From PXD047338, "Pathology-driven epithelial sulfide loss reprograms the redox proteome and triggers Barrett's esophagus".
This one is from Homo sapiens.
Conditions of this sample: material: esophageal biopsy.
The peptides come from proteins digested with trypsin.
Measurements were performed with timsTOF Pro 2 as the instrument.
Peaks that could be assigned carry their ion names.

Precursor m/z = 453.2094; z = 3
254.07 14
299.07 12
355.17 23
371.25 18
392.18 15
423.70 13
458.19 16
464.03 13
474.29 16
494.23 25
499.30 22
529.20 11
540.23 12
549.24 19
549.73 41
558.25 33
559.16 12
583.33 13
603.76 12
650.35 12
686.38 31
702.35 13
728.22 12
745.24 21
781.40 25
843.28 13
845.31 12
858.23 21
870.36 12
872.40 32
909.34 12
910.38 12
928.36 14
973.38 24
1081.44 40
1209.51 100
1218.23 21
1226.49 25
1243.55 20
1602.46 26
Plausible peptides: no peptide assigned
Measured neutral mass: 1356.606 Da